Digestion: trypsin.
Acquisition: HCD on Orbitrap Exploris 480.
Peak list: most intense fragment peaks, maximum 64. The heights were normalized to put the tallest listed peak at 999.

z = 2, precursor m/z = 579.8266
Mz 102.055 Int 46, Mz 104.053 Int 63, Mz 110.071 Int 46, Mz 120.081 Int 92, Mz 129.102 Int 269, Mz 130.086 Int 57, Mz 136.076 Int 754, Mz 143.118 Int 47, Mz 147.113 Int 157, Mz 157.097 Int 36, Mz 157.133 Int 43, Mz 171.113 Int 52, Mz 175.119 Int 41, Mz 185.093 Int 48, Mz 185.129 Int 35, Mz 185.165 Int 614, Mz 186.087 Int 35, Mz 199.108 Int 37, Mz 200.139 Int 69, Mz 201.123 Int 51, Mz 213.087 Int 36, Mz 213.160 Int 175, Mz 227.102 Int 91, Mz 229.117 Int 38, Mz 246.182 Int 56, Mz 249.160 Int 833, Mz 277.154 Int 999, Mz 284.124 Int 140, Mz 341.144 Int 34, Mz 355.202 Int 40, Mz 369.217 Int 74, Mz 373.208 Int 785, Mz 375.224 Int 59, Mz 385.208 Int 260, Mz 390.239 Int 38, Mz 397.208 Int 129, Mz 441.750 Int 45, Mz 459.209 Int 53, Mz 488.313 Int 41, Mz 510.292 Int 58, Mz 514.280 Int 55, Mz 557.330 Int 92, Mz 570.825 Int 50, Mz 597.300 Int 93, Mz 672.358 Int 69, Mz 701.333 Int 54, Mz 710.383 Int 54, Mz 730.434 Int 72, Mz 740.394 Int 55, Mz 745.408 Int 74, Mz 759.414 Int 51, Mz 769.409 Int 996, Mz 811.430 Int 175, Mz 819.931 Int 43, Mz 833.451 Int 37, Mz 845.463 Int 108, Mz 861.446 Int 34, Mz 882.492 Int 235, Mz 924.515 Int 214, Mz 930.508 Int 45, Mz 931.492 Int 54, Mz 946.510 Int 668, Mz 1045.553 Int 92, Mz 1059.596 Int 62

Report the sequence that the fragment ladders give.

Precursor m/z = 579.8266, charge = 2+, neutral mass = 1157.639 Da.

y ions: C-terminus first, starting mass water plus a proton (19.018):
y1 147.113: +128.095 = K
y3 373.208: +226.095 = a gap (could be E + P, in either order)
y5 557.330: +184.122 = a gap (could be A + L/I, in either order)
y6 672.358: +115.028 = D
y7 769.409: +97.051 = P
y8 882.492: +113.083 = L/I
y9 1045.553: +163.061 = Y
The gap from the last y ion to the whole peptide (MH+) is 113.09, which corresponds to L/I

b ions in order from the N-terminus, measured from a proton (1.007):
b2 277.154: +276.147 = a gap (could be L/I + Y, in either order)
b3 390.239: +113.085 = L/I

These singly charged ions give only part of the sequence: LYLPD[184.122][226.095]K. L is written for L/I.

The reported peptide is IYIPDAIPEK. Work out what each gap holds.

184.122 = AI (calculated 184.121)
226.095 = PE (calculated 226.095)
Calculated mass 1157.633 Da; observed 1157.639 Da.

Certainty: very strong
Peak assignments: y1 +K = 147.11, y3 +PE = 373.21, y5 +AI = 557.33, y6 +D = 672.36, y7 +P = 769.41, y7++ = 385.21, y8 +I = 882.49, y8++ = 441.75, y9 +Y = 1045.55, b2 +IY = 277.15, b3 +I = 390.24, y1-H2O = 129.10, y1-NH3 = 130.09, y9-H2O++ = 514.28, a2 = 249.16, internal-AI-CO = 157.13, internal-PD-CO = 185.09, internal-AI = 185.13, internal-PE-CO = 199.11, internal-PD = 213.09, internal-PE = 227.10, internal-PDA = 284.12, internal-IPDA = 397.21, immonium E = 102.06, immonium Y = 136.08
Likely co-fragmented peptide: VITDELIEVK [z=2] - b2 = 213.16, y2 = 246.18, y3 = 375.22, y6 = 730.43, y7 = 845.46, y8 = 946.51, y9 = 1059.60